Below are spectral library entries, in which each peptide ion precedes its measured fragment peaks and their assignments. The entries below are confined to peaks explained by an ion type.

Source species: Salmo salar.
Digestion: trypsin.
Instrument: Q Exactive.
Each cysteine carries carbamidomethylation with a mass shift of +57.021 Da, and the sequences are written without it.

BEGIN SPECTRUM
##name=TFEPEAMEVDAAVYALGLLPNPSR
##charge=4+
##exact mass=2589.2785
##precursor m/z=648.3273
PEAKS
175.119, 6% = y1+; 221.128, 19% = a2+;
227.103, 4% = EP internal; 249.123, 14% = b2+;
258.108, 4% = DAA internal; 285.653, 14% = y5++;
298.138, 6% = PEA internal; 334.174, 3% = AVY internal;
342.177, 6% = y3-NH3+; 357.177, 3% = VDAA internal;
359.202, 20% = y3+; 553.269, 5% = y5-NH3+;
558.224, 5% = PEAME internal; 570.300, 100% = y5+;
675.297, 8% = b6+; 683.381, 21% = y6+;
796.463, 6% = y7+; 806.341, 5% = b7+;
853.490, 38% = y8+; 935.382, 5% = b8+;
966.567, 6% = y9+; 1037.613, 5% = y10+
END SPECTRUM
Probability correct: 99%

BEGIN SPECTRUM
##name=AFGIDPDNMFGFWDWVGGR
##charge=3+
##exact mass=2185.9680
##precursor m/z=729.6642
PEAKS
159.091, 77% = Imm-W; 175.119, 20% = y1+;
191.118, 32% = a2+; 213.087, 10% = DP internal;
219.112, 17% = b2+; 272.133, 9% = y3-NH3+;
274.119, 9% = WD-CO internal; 276.134, 25% = b3+;
289.161, 52% = y3+; 302.112, 22% = WD internal;
327.130, 26% = PDN internal; 388.229, 47% = y4+;
442.155, 9% = DPDN internal; 458.169, 18% = PDNM internal;
504.243, 4% = b5+; 557.281, 3% = y5-NH3+;
574.309, 100% = y5+; 671.323, 3% = y6-H2O+;
689.336, 72% = y6+; 813.344, 8% = b8-NH3+;
830.360, 15% = b8+; 858.390, 3% = y7-NH3+;
875.412, 57% = y7+; 961.407, 4% = b9+;
1022.488, 14% = y8+; 1079.504, 58% = y9+;
1226.575, 22% = y10+
END SPECTRUM
Probability correct: 99%

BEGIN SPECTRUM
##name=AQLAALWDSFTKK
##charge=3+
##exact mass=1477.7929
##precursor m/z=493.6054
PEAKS
157.133, 42% = LA-CO internal; 159.092, 98% = Imm-W;
183.076, 59% = b2-NH3+; 185.128, 77% = LA internal;
200.103, 82% = b2+; 230.150, 31% = TK internal;
256.165, 61% = LAA internal; 275.208, 25% = y2+;
296.160, 31% = b3-NH3+; 302.114, 15% = WD internal;
313.187, 15% = b3+; 366.212, 5% = b4-H2O+;
367.197, 35% = b4-NH3+; 376.257, 26% = y3+;
415.195, 4% = LWD internal; 451.184, 12% = DSFT internal;
456.234, 7% = y7++; 512.776, 6% = y8++;
523.323, 17% = y4+; 583.810, 12% = y10++;
610.354, 71% = y5+; 707.372, 5% = y6-H2O+;
725.380, 82% = y6+; 911.460, 100% = y7+;
1024.548, 26% = y8+; 1095.586, 24% = y9+;
1166.612, 12% = y10+
END SPECTRUM
Probability correct: 99%

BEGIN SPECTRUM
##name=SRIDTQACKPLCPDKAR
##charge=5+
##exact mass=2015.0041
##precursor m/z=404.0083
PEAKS
175.119, 22% = y1+; 204.080, 5% = AC-CO internal;
212.102, 5% = TQ-H2O internal; 213.087, 7% = PD internal;
227.114, 48% = b2-NH3+; 230.114, 6% = TQ internal;
232.075, 6% = AC internal; 244.140, 41% = b2+;
278.151, 6% = b5-H2O++; 289.132, 11% = CK internal;
293.670, 24% = y5++; 319.503, 5% = y8+++;
329.229, 9% = a3+; 357.224, 15% = b3+;
365.173, 5% = y6-NH3++; 371.175, 14% = PLC internal;
373.683, 16% = y6++; 374.251, 46% = y3+;
385.219, 5% = RID internal; 415.545, 9% = y10+++;
430.224, 5% = y7++; 439.225, 14% = y11+++;
472.251, 57% = b4+; 478.752, 49% = y8++;
489.280, 18% = y4+; 499.269, 7% = CKPL internal;
542.801, 20% = y9++; 555.289, 15% = b5-H2O+;
569.306, 7% = y5-NH3+; 573.301, 10% = b5+;
586.330, 100% = y5+; 622.817, 8% = y10++;
701.354, 2% = b6+; 729.335, 6% = y6-NH3+;
746.360, 31% = y6+; 859.442, 13% = y7+;
939.477, 2% = y8-NH3+; 956.498, 28% = y8+
END SPECTRUM
Probability correct: 99%